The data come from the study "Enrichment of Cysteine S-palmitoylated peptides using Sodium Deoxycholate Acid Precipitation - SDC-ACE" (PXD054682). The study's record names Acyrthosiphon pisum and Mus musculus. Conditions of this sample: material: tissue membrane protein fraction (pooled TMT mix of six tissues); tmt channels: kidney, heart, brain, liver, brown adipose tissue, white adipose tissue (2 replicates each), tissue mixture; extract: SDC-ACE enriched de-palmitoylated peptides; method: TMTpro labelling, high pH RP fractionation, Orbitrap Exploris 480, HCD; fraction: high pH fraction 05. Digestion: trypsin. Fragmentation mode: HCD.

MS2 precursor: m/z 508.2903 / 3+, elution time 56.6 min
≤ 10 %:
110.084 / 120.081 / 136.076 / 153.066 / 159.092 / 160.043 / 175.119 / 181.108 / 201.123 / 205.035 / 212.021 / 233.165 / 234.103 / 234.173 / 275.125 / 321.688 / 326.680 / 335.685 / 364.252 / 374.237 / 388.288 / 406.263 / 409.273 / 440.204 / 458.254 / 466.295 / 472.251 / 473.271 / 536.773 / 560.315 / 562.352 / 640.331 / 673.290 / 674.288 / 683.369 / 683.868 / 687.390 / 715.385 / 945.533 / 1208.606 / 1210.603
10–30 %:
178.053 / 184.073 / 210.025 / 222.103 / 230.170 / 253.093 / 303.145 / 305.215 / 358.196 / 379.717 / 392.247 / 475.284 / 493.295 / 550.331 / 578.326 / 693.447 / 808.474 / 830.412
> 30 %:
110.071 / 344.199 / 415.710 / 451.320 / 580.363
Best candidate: (+304.21)-SWHDIEK(+304.21)
Certainty: 99%
Calculated mass: 1521.8437 Da; Backbone bonds with an ion: 6 of 6; Observed mass: 1521.849 Da; Order not shown by the fragments: none
Fragment ions: 110.071 = immonium H, 415.710 = b4²⁺, 580.363 = y2, 451.320 = y1, 578.326 = b2, 392.247 = b1, 808.474 = y4, 693.447 = y3, 358.196 = b3²⁺, 550.331 = a2, 305.215 = intact tag, 253.093 = int(HD), 830.412 = b4, 562.352 = y2-H2O, 560.315 = b2-H2O, 159.092 = immonium W, 473.271 = y5²⁺, 945.533 = y5, 715.385 = b3, 687.390 = a3, 536.773 = b6²⁺, 364.252 = a1, 472.251 = b5²⁺